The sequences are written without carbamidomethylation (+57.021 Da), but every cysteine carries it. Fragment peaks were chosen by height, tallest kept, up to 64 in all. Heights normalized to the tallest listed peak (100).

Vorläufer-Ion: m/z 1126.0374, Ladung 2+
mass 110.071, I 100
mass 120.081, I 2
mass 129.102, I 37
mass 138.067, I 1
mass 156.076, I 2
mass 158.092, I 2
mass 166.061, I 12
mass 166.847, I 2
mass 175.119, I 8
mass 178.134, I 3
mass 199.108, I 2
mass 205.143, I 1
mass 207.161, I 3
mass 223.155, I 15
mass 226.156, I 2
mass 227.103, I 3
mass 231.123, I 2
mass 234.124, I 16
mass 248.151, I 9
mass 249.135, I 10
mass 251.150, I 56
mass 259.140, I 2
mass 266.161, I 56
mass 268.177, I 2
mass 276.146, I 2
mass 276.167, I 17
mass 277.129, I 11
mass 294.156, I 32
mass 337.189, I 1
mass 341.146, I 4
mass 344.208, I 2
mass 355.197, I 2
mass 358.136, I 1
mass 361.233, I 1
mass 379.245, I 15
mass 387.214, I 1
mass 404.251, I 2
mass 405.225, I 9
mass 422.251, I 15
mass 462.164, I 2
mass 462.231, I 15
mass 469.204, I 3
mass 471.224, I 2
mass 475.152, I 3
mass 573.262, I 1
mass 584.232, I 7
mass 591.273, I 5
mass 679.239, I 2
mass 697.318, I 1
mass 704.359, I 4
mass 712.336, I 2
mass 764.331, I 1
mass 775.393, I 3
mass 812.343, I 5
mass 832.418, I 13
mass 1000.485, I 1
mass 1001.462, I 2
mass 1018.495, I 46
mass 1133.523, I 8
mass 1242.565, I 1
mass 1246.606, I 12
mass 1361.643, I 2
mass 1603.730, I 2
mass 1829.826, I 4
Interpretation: (carb)-LHKPENQDIDWGALEGETR (prob. 99%)
Modifications: carbamylation on the N-terminus
Formula: C96H147N29O34
Calculated mass: 2250.0665 Da
Precursor mass error: -2.8 ppm
Intensity explained: 69%
Organism: Homo sapiens
Neutral mass: 2250.060 Da
Peak labels:
110.071 imm(H)
129.102 a1+
158.092 y1-NH3+
175.119 y1+
199.108 PE-CO internal
226.156 KP internal
227.103 PE internal
259.140 y2-NH3+
266.161 a2+
276.146 b2-H2O+
276.167 y2+
294.156 b2+
337.189 KPE-H2O internal
341.146 PEN internal
355.197 KPE internal
358.136 NQD internal
405.225 b3-NH3+
422.251 b3+
462.231 y4+
469.204 PENQ internal
573.262 y5-H2O+
584.232 PENQD internal
591.273 y5+
697.318 PENQDI internal
704.359 y6+
775.393 y7+
832.418 y8+
1000.485 y9-H2O+
1001.462 y9-NH3+
1018.495 y9+
1133.523 y10+
1246.606 y11+
1361.643 y12+
1603.730 y14+
1829.826 y16+

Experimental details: Sampled organism(s): Homo sapiens. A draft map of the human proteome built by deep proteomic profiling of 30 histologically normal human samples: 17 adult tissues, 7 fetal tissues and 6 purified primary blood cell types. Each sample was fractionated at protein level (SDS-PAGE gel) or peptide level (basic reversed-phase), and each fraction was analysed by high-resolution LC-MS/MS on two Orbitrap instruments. Recorded for this sample: clinical group: histologically normal; time: adult; material: monocytes; extract: basic reversed-phase peptide fractionation; method: basic reversed-phase fractionation, LTQ Orbitrap Velos; fraction: 17. Fragmentation method: HCD.